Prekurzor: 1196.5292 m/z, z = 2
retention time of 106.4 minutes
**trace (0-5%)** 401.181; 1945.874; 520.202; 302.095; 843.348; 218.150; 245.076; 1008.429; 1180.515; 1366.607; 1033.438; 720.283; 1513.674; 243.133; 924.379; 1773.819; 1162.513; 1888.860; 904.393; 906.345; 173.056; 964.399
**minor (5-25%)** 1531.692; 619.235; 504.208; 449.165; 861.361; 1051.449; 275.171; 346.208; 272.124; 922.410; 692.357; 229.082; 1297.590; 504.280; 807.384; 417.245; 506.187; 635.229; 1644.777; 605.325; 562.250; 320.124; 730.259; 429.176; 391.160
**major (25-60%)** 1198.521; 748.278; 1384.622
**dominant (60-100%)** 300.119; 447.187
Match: [+42.0106]-ADAFGDELFSVFEDDSTSAAGAK
Confidence: 99%
Also possible: none in contention
Monoisotopic mass: 2391.0390 Da; Error: +2.0 ppm; Intensity explained: 93%; Cleavages seen: 20 of 22; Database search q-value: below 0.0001
Peak assignments: int(GD) 173.056 | y2 218.150 | b2 229.082 | int(EL) 243.133 | int(DE) 245.076 | a3 272.124 | y3 275.171 | b3 300.119 | int(FGD) 320.124 | y4 346.208 | int(DAFG) 391.160 | y5 417.245 | b4-18 429.176 | b4 447.187 | int(FGDE) 449.165 | b5 504.208 | y6 504.280 | y7 605.325 | b6 619.235 | y8 692.357 | a7 720.283 | b7 748.278 | y9 807.384 | b8-18 843.348 | b8 861.361 | y10-18 904.393 | y10 922.410 | b9 1008.429 | y11-18 1033.438 | y11 1051.449 | y12-18 1180.515 | y12 1198.521 | y13 1297.590 | y14-18 1366.607 | y14 1384.622 | y15-18 1513.674 | y15 1531.692 | y16 1644.777 | y17 1773.819 | y19 1945.874

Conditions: The sample derives from Mus musculus. Sample details: material: nuclear extract; extract: GFP-trap immunoprecipitate. The protease here was trypsin. The instrument was Q Exactive HF-X, and the fragmentation method was HCD.